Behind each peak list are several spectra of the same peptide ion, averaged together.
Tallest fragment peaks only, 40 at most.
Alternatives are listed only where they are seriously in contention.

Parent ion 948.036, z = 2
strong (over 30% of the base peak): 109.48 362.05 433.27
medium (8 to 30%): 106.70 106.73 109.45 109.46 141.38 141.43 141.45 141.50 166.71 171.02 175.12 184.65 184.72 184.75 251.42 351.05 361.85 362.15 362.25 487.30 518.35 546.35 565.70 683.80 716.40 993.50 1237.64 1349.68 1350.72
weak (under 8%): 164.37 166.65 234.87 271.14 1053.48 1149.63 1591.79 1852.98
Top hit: [+304.2054]-QILSGVNYASAAAGIR (prob. 0.90)
PTMs: an iTRAQ 8-plex tag on the N-terminus; Calculated monoisotopic mass: 1894.0579 Da; Matched intensity: 31%; Bond coverage: 6 of 15; From protein: GDSL esterase/lipase At1g29670 (At1g29670, Q9C7N4); Location: 101-116; Stretches of unproven order: L3-V6, N7-Y8, A9-A11, A12-I15
Annotated peaks: 175.12 (y1) | 271.14 (internal GVN) | 433.27 (b1) | 487.30 (y5) | 518.35 (a2) | 546.35 (b2) | 716.40 (y8) | 993.50 (y10)

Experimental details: The sample was sourced from Arabidopsis thaliana. The fragments were produced by HCD.